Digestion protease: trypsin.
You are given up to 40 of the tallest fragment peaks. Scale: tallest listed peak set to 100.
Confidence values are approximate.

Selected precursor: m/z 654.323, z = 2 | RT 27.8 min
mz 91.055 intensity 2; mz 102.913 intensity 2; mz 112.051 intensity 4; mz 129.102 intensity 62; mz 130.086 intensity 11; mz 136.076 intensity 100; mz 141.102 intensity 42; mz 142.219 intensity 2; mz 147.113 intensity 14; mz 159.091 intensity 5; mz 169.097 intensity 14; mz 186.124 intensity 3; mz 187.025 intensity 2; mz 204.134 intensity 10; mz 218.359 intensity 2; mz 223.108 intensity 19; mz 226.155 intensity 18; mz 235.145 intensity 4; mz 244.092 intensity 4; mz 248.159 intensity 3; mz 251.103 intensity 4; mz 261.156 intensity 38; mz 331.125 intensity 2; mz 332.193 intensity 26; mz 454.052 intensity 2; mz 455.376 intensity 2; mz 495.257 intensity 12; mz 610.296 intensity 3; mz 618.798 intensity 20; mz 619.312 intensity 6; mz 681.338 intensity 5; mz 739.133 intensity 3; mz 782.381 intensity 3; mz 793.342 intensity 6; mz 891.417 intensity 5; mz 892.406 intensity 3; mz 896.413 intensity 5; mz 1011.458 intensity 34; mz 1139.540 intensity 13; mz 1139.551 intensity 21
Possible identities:
- APKDNTWYAGGK [0.99]
Formula: C59H86N16O18 | Monoisotopic mass: 1306.6306 Da | Cleavages seen: 10 of 11 | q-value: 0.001 | Residues whose order the peaks leave open: D4-N5
Interpreted peaks: y1-18 at 129.102; y1-17 at 130.086; imm Y at 136.076; a2 at 141.102; y1 at 147.113; imm W at 159.091; b2 at 169.097; y2-18 at 186.124; y2 at 204.134; internal PK at 226.155; y3 at 261.156; internal DNT at 331.125; y4 at 332.193; y5 at 495.257; y11-17^2+ at 610.296; y11^2+ at 618.798; y6 at 681.338; y7 at 782.381; y9 at 1011.458; y10 at 1139.551